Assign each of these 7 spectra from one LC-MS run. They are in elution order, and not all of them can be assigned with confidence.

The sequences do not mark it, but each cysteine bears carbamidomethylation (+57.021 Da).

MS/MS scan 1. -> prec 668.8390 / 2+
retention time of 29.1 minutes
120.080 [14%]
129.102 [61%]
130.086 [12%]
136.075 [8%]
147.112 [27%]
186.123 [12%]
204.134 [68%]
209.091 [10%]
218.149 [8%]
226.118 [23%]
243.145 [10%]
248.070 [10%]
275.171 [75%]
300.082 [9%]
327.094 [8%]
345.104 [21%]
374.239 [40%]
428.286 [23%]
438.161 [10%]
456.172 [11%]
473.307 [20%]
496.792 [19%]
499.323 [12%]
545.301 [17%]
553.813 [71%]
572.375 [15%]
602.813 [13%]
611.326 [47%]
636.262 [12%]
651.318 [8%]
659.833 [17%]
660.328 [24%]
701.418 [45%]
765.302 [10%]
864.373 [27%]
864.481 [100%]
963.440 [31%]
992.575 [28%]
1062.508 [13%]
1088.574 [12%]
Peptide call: DN[+0.9840]NKYEVVVAGK
Posterior probability: 0.95
Calculated monoisotopic mass: 1335.6670 Da
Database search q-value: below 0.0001
Observed mass: 1335.663 Da
Assignments:
129.10,y1-H2O
130.09,y1-NH3
136.08,imm(Y)
147.11,y1
186.12,y2-H2O
204.13,y2
243.15,int(NK)
275.17,y3
327.09,b3-H2O
345.10,b3
374.24,y4
456.17,b4-NH3
473.31,y5
496.79,y9++
545.30,y10-NH3++
553.81,y10++
572.38,y6
602.81,y11-NH3++
611.33,y11++
636.26,b5
659.83,prec-H2O++
660.33,prec-NH3++
701.42,y7
765.30,b6
864.37,b7
864.48,y8
963.44,b8
992.58,y9
1062.51,b9

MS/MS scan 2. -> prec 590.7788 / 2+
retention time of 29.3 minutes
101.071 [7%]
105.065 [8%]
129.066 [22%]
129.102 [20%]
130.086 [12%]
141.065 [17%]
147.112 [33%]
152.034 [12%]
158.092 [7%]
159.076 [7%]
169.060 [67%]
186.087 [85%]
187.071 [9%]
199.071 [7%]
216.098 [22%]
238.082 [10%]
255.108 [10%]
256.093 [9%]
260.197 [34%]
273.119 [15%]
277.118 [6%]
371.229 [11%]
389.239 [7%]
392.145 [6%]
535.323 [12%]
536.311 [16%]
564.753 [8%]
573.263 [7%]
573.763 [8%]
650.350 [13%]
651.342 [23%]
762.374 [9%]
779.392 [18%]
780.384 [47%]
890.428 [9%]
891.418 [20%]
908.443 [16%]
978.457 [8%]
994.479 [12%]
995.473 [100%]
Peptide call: GQSQEDFQ[+0.9840]LK
Posterior probability: 0.98
Calculated monoisotopic mass: 1179.5408 Da
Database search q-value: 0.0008
Observed mass: 1179.543 Da
Assignments:
101.07,imm(Q)
129.10,y1-H2O
130.09,y1-NH3
147.11,y1
158.09,a2
169.06,b2-NH3
186.09,b2
216.10,int(QS)
255.11,b3-H2O
256.09,b3-NH3
260.20,y2
273.12,b3
277.12,int(FQ[+0.9840])
371.23,y3-H2O
389.24,y3
392.15,int(EDF)
536.31,y4
651.34,y5
762.37,y6-H2O
780.38,y6
890.43,y7-H2O
891.42,y7-NH3
908.44,y7
978.46,y8-NH3
995.47,y8

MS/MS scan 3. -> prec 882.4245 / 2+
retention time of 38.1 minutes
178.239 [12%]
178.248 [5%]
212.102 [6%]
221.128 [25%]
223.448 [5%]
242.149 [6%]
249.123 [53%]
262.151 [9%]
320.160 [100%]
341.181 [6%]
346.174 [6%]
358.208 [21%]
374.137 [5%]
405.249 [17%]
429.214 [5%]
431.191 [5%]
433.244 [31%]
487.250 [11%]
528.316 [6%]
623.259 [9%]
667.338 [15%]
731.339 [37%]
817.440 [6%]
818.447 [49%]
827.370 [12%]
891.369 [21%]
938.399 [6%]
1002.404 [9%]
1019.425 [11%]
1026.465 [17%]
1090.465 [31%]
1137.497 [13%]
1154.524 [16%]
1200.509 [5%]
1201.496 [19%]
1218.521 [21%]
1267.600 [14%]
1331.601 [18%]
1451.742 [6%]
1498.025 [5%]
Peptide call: unknown
Observed mass: 1762.834 Da

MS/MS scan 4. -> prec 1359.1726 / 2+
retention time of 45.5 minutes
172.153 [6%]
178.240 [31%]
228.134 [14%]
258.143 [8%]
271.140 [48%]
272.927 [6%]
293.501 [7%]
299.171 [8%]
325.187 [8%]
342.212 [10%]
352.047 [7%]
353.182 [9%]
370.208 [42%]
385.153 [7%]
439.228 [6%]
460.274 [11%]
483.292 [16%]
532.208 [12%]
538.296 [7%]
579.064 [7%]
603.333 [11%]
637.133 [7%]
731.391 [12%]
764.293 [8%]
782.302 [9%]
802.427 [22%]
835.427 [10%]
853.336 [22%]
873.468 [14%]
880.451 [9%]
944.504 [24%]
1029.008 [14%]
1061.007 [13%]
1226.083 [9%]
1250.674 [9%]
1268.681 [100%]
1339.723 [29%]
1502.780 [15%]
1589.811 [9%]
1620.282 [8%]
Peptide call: AAQVLNPGTM[+15.9949]ESYAPQVAAAQE[+14.0157]ALEK
Posterior probability: 0.70
Alternatives: AAQVLNP[+15.9949]GTMESYAPQVAAAQE[+14.0157]ALEK (confidence 0.20)
These differ only in where the modification sits.
Organism: Prevotella intermedia
Observed mass: 2716.331 Da
Assignments (top candidate):
228.13,int(QV)
258.14,y2-H2O
271.14,b3
299.17,int(AQV)
325.19,int(LNP)
342.21,a4
353.18,b4-NH3
370.21,b4
460.27,y4
483.29,b5
532.21,int(PGTM[+15.9949]E)
538.30,int(PQVAAA)
603.33,y5
731.39,y6
802.43,y7
835.43,b9-NH3
873.47,y8
944.50,y9
1029.01,y20-CH4SO++
1061.01,y20++
1250.67,y12-H2O
1268.68,y12
1339.72,y13
1502.78,y14
1589.81,y15

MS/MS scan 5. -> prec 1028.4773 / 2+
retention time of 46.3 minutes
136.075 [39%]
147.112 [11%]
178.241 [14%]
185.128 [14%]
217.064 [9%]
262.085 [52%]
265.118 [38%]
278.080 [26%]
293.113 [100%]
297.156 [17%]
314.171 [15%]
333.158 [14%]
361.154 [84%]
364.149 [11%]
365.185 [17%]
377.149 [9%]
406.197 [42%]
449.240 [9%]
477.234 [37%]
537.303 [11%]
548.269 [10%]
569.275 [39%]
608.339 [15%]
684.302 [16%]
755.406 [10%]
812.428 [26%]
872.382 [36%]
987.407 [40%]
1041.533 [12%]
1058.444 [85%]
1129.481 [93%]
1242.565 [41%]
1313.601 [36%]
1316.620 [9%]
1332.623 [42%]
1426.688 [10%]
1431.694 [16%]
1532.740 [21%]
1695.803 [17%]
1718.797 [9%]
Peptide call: M[+15.9949]NVYTVGM[+31.9898]ATQGFANYLK
Posterior probability: 0.90
Calculated monoisotopic mass: 2054.9441 Da
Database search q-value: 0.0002
Observed mass: 2054.940 Da
Assignments:
136.08,imm(Y)
147.11,y1
262.09,b2
297.16,b3-CH4SO
333.16,a3
361.15,b3
537.30,y4
608.34,y5
755.41,y6
812.43,y7
1041.53,y9
1332.62,y12
1431.69,y13
1532.74,y14
1695.80,y15

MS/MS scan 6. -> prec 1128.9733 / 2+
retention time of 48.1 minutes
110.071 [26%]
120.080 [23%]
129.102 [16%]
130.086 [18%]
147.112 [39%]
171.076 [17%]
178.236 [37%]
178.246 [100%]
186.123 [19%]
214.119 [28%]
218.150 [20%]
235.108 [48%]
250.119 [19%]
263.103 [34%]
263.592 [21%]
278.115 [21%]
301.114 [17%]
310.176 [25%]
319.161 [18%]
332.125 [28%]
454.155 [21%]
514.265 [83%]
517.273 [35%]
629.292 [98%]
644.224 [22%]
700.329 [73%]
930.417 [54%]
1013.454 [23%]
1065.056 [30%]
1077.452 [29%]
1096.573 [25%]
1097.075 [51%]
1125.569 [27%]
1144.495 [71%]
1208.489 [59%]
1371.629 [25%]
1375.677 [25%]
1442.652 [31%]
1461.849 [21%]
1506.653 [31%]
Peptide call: DFSTDGGAANIMM[+15.9949]TEAN[+0.9840]GFYK
Posterior probability: 0.95
Calculated monoisotopic mass: 2255.9351 Da
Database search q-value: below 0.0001
Observed mass: 2255.932 Da
Assignments:
120.08,imm(F)
129.10,y1-H2O
130.09,y1-NH3
147.11,y1
235.11,a2
263.10,b2
301.11,int(DGGA)
310.18,y2
332.13,b3-H2O
514.27,y4
629.29,y5
700.33,y6
930.42,y8
1013.45,y9-CH4SO
1077.45,y9
1144.50,y10-CH4SO
1208.49,y10
1371.63,y12-CH4SO
1442.65,y13-CH4SO
1506.65,y13

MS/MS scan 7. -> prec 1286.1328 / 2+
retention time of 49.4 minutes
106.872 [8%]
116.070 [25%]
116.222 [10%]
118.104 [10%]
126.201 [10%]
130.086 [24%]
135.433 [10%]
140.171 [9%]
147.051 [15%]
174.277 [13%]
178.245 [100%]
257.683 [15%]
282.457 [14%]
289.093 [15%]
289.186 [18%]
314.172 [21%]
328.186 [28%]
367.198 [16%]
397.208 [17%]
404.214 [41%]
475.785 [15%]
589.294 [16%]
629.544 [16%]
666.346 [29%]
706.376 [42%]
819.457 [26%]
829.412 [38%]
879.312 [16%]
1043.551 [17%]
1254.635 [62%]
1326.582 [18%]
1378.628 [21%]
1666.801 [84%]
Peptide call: GIE[+14.0157]FTTVE[+14.0157]PNSNPNTLYYVDAAK
Posterior probability: 0.40
Observed mass: 2570.251 Da
Assignments:
130.09,y1-NH3
289.19,y3
314.17,b3
404.21,y4
589.29,int(PNTLY)
666.35,y6
829.41,y7
1043.55,y9
1254.64,y11
1666.80,y15

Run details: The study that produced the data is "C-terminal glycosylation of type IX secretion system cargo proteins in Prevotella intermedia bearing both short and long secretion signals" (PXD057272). Sample species: Prevotella intermedia ATCC 25611 = DSM 20706. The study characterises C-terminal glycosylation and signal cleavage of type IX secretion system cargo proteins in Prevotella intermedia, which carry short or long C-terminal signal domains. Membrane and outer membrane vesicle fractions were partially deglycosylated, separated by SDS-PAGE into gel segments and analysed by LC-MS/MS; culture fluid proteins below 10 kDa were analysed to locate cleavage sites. Experimental condition: strain: ATCC 25611; medium: brain-heart infusion and tryptic soy broth with hemin, vitamin K and cysteine; time: 24 h growth. The peptides result from digestion with trypsin. Tandem mass spectra were obtained on Orbitrap Fusion Lumos by means of HCD fragmentation.